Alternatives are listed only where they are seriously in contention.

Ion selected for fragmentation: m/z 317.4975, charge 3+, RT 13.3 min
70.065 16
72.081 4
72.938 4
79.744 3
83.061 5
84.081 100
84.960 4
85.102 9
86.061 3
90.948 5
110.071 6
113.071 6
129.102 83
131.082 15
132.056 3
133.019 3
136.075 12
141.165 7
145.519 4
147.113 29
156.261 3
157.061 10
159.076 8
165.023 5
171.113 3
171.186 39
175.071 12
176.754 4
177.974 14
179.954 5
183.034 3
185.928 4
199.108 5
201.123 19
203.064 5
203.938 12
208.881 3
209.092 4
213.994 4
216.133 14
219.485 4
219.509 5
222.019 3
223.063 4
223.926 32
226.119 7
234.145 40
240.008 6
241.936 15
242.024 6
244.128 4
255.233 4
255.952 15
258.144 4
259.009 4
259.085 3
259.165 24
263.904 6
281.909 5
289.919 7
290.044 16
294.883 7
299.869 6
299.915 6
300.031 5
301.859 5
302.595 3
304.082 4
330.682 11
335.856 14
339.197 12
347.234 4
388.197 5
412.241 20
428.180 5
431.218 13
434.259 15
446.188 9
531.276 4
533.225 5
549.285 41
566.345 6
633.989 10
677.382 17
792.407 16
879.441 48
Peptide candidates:
* ASDKDSLSK (0.99)
Molecular formula: C38H67N11O17; Monoisotopic mass: 949.4716 Da; Precursor error: -1.0 ppm; Share of listed intensity explained: 48%; Species: Homo sapiens; Precursor neutral mass: 949.471 Da
Fragment annotation: 84.081: Imm-K-NH3, 129.102: y1-H2O, 131.082: a2, 147.113: y1, 159.076: b2, 216.133: y2-H2O, 234.145: y2, 330.682: y6-NH3^2+, 339.197: y6^2+, 347.234: y3, 388.197: y7-NH3^2+, 431.218: y8-H2O^2+, 434.259: y4, 446.188: int. SDKD, 531.276: y5-H2O, 549.285: y5, 677.382: y6, 792.407: y7, 879.441: y8

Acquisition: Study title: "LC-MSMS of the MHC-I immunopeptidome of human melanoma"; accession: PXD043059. The sample was prepared from Homo sapiens. Experimental condition: extract: MHC class I immunoprecipitated peptides. Sample preparation did not include digestion with a protease. Instrument used: orbitrap.